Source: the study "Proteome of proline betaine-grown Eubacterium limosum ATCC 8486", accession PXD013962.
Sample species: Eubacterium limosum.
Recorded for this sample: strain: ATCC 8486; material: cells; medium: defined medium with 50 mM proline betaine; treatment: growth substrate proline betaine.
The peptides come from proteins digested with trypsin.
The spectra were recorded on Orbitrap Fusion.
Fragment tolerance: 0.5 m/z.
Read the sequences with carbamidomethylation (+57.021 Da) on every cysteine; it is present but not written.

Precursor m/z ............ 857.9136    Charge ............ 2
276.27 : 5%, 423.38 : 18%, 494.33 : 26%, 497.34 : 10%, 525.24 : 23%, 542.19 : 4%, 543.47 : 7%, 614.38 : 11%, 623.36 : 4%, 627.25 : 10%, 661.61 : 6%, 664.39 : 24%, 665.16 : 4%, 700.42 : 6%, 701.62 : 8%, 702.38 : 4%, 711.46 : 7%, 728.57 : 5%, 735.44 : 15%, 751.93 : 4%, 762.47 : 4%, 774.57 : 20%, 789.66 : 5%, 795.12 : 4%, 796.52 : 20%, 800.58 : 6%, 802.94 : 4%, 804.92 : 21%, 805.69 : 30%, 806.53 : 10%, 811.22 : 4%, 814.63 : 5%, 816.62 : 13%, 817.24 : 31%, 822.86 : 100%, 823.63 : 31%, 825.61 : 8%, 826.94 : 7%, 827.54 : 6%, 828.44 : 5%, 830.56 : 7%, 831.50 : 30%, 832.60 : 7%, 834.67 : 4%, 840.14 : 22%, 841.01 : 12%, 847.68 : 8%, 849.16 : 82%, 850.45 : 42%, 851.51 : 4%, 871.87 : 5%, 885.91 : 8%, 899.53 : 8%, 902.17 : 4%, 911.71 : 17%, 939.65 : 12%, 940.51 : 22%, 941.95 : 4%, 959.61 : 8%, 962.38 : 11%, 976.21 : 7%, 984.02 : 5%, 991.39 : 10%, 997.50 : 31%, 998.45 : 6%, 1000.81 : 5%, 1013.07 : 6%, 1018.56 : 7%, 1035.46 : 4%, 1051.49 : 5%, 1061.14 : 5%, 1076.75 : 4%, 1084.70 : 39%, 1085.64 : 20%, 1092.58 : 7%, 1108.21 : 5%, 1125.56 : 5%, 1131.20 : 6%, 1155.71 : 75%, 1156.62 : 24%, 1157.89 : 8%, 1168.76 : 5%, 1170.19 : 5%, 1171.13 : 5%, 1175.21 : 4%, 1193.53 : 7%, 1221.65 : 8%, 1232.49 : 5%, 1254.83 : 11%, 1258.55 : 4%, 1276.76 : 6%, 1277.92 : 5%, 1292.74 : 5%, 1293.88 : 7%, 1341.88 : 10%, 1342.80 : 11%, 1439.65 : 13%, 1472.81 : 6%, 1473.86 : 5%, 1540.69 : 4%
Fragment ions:
y2	276.27
y3	423.38
y4	494.33
y6	664.39
y7	735.44
y8	850.45
y9	997.50
y10	1084.70
y11	1155.71
y12	1254.83
y13	1341.88
y14	1472.81
b10	1051.49
b12	1221.65
b13	1292.74
b14	1439.65
b15	1540.69
b5-H2O	542.19
b6-NH3	614.38
b7-H2O	700.42
b9-H2O	962.38
prec-H2O(2+)	849.16
y8+i	851.51
y9+i	998.45
y10+i	1085.64
y11+i	1156.62
y14+i	1473.86
Possible peptides:
1. QNMSVASFDAGLAFTR - 99%
Molecular formula: C74H115N21O24S | Observed mass: 1713.813 Da